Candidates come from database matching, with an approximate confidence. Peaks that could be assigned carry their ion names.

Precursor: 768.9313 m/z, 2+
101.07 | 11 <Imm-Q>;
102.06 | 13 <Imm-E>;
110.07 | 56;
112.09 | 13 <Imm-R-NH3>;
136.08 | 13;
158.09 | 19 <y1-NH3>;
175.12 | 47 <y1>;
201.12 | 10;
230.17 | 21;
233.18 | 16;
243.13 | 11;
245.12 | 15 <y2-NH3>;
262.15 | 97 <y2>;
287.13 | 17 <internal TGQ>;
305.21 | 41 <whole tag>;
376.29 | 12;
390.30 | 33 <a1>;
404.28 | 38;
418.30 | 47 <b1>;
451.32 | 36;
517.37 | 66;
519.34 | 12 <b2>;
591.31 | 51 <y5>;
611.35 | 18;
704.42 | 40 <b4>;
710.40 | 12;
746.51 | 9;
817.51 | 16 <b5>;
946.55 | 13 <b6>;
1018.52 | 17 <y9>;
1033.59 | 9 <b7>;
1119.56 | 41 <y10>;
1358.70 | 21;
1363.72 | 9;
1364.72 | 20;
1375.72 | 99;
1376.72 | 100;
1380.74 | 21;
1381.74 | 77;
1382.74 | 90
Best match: (+304.21)-ITGQLESLESR
Assignment confidence: secure, 99%
Modifications: a TMTpro tag on the N-terminus; Formula: C59[13C]7H114N16[15N]2O23; Monoisotopic mass: 1535.8480 Da; Precursor error: +0.0 ppm; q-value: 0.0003; Taxon: Homo sapiens; Measured neutral mass: 1535.848 Da

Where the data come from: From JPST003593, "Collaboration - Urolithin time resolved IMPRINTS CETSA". The sample material stems from Homo sapiens. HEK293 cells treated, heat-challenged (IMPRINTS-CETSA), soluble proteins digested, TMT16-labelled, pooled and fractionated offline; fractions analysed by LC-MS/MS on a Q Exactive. For digestion, trypsin was used. Acquisition: HCD on Q Exactive.